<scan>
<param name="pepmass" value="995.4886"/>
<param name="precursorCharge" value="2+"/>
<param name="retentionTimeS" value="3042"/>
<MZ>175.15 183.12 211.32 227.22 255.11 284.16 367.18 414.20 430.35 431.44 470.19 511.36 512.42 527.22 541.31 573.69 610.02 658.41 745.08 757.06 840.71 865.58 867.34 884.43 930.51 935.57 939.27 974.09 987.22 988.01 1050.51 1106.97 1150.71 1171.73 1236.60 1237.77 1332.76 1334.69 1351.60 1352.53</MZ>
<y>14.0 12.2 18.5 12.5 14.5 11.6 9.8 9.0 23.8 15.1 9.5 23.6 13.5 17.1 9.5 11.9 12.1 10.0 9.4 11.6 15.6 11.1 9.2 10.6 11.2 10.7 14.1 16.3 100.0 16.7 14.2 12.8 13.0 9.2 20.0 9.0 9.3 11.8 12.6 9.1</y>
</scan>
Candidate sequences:
  RAAPMEVEYVGEVETGPR (90%)
Mods: none
Monoisotopic mass: 1988.9626 Da
Precursor error: +0.0 ppm
Intensity explained: 24%
Cleavages seen: 6 of 17
From protein: ATP synthase gamma chain (atpG, A0R201)
Residues: 202-219
Measured neutral mass: 1988.963 Da
Explained peaks: y1+ at 175.15, y4+ at 430.35, y6+ at 658.41, y12+ at 1334.69, b5+ at 527.22, b8+ at 884.43, b12+ at 1332.76, y2-NH3+ at 255.11, y5-H2O+ at 541.31, b2-NH3+ at 211.32, b8-NH3+ at 867.34

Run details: Sampled organism(s): Mycolicibacterium smegmatis. Recorded for this sample: material: whole cells; medium: Middlebrook 7H9; time: mid-exponential phase (OD600 0.8); genotype: wild type. Enzyme: trypsin. The mass spectrometer used for acquisition was Orbitrap Fusion. Expect fragment mass errors of up to 0.5 m/z.